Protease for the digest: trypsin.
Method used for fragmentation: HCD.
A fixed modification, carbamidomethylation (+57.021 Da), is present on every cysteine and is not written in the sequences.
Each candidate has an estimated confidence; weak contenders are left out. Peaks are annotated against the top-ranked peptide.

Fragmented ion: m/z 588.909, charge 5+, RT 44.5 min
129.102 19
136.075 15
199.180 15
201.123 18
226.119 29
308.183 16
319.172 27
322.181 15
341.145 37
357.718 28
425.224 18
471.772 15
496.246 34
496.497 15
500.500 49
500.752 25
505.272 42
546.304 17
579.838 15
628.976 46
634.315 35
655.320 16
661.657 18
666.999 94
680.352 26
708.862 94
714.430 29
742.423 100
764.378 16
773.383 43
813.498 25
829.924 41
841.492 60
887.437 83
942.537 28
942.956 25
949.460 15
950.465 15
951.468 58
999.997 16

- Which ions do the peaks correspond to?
  319.17 (y3) | 505.27 (y5) | 634.32 (y6) | 425.22 (y8++) | 680.35 (y13++) | 708.86 (y14++) | 773.38 (y15++) | 829.92 (y16++) | 887.44 (y17++) | 951.47 (y18++) | 1000.00 (y19++) | 667.00 (y19+++) | 546.30 (b4) | 322.18 (b5++) | 742.42 (b6) | 841.49 (b7) | 942.54 (b8) | 471.77 (b8++) | 764.38 (y15-H2O++) | 942.96 (y18-NH3++) | 714.43 (a6) | 813.50 (a7) | 201.12 (int. VT) | 226.12 (int. PQ) | 341.15 (int. PQD)

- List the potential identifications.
  #1 FLREPVVTPQDLEGPGRAESKESVGSR	almost certain

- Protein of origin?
  Microtubule-associated protein 1S (MAP1S, Q66K74), residues 453 to 479.

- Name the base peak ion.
  You are looking at b6 at m/z 742.423, which corresponds to the first 6 residues (FLREPV), charge 1+.

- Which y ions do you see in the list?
  y3, y5, y6, y8, y13, y14, y15, y16, y17, y18 and y19.